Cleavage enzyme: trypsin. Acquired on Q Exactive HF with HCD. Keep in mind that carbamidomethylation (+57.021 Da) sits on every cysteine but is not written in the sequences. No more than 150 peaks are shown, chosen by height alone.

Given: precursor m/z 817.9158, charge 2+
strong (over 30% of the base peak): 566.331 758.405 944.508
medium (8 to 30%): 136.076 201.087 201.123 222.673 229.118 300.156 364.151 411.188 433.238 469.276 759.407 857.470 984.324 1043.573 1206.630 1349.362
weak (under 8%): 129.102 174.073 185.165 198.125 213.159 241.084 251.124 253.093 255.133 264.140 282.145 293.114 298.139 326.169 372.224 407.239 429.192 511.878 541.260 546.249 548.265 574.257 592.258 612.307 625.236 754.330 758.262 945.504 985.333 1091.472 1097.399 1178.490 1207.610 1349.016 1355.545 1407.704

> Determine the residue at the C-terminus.
Lysine (K).

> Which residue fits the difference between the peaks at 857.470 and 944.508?
They sit 87.038 apart, and that matches serine (S) (residue mass 87.032).

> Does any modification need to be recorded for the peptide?
No modifications to list.

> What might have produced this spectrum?
EVAEYVSVPLDSQAK, 99%

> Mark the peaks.
ion	m/z
y4	433.238
y5 +D	548.265
y7 +PL	758.405
y8 +V	857.470
y9 +S	944.508
y10 +V	1043.573
y11 +Y	1206.630
b2 +EV	229.118
b3 +A	300.156
b4 +E	429.192
b5 +Y	592.258
y1-18	129.102
b3-18	282.145
b4-18	411.188
b5-18	574.257
a2	201.123
internal AE	201.087
internal EY	293.114
internal PLD	326.169
internal AEY	364.151
internal PLDSQ	541.260
imm. Y	136.076
y7 13C	759.407
y9 13C	945.504

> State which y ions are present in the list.
y4, y5, y7, y8, y9, y10 and y11.